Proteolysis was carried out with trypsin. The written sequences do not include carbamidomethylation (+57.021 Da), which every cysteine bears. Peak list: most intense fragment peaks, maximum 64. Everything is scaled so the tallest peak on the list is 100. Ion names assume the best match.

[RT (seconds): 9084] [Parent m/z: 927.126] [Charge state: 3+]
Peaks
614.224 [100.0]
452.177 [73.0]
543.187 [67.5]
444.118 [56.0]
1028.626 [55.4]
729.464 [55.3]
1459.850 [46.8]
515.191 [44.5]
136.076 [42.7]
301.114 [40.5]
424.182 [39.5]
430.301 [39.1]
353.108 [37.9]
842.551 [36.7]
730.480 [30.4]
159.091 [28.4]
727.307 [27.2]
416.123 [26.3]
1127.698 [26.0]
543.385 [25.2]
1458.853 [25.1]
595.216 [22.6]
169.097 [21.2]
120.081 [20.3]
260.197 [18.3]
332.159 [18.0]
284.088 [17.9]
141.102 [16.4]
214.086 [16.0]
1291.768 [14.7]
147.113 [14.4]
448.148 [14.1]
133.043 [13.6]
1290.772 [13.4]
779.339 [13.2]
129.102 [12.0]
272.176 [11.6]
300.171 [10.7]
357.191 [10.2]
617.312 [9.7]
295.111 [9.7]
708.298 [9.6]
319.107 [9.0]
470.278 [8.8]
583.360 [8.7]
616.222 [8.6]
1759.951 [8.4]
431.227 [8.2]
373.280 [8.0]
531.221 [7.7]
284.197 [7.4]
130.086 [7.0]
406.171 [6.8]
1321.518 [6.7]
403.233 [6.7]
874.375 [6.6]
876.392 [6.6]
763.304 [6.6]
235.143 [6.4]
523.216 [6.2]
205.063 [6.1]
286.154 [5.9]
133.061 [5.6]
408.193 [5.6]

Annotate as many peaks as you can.
147.11 is y1, 260.20 is y2, 373.28 is y3, 430.30 is y4, 543.39 is y5, 729.46 is y6, 842.55 is y7, 1028.63 is y8, 1127.70 is y9, 1458.85 is y12, 284.09 is b3, 444.12 is b4, 543.19 is b5, 614.22 is b6, 727.31 is b7, 874.38 is b8, 1321.52 is b12, 129.10 is y1-H2O, 130.09 is y1-NH3, 416.12 is a4, 515.19 is a5, 141.10 is internal PA-CO, 169.10 is internal PA, 205.06 is internal M[+15.9949]G, 272.18 is internal WI-CO, 284.20 is internal VAL, 286.15 is internal VW, 295.11 is internal FM[+15.9949], 300.17 is internal WI, 301.11 is internal GNE, 319.11 is internal M[+15.9949]GN, 332.16 is internal PAY, 357.19 is internal WLG, 408.19 is internal LFM[+15.9949], 431.23 is internal PAYV, 448.15 is internal M[+15.9949]GNE, 470.28 is internal IWLG, 617.31 is internal PAYVW, 120.08 is Imm-F, 133.04 is Imm-C(cam), 136.08 is Imm-Y, 159.09 is Imm-W

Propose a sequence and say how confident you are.
[-17.0265]-QGDCVALFM[+15.9949]GNEPAYVWIWLGLLK
Probability: 0.99

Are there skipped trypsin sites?
None.